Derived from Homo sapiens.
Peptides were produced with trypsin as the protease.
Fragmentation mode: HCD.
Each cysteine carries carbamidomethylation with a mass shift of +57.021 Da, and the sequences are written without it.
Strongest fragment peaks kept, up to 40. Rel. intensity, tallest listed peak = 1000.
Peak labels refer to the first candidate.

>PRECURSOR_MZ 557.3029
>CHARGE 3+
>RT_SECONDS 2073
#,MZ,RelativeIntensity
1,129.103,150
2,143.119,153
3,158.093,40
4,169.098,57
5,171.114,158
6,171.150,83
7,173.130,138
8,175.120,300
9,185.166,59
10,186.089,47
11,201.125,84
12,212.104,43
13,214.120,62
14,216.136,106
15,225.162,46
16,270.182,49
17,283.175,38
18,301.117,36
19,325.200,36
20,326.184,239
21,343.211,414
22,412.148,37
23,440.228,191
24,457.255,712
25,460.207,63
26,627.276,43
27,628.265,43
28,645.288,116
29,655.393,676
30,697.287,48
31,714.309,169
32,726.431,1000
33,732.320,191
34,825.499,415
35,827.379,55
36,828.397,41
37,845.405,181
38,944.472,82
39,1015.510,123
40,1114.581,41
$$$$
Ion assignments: 175.120 (y1 +R); 343.211 (y3 +PA); 457.255 (y4 +N); 655.393 (y6 +VV); 726.431 (y7 +A); 825.499 (y8 +V); 216.136 (b2 +SK); 460.207 (b4 +ED); 645.288 (b6 +GQ); 732.320 (b7 +S); 845.405 (b8 +I); 944.472 (b9 +V); 1015.510 (b10 +A); 1114.581 (b11 +V); 158.093 (y1-NH3); 325.200 (y3-H2O); 326.184 (y3-NH3); 440.228 (y4-NH3); 627.276 (b6-H2O); 628.265 (b6-NH3); 714.309 (b7-H2O); 143.119 (VA-CO internal); 169.098 (PA internal); 171.114 (VA internal); 173.130 (SI-CO internal); 186.089 (GQ internal); 201.125 (SI internal); 212.104 (NP internal); 214.120 (VN internal); 270.182 (VAV internal); 301.117 (DGQ internal)
First choice: SKEDGQSIVAVVNPAR
ID confidence: 98%
Also possible: n/a
Modified residues: none
Formula: C70H120N22O25
Calculated monoisotopic mass: 1668.8795 Da
Mass error: +4.4 ppm
Intensity explained: 92%
From protein: tRNA (uracil-5-)-methyltransferase homolog B (TRMT2B, Q96GJ1)
Organism: Homo sapiens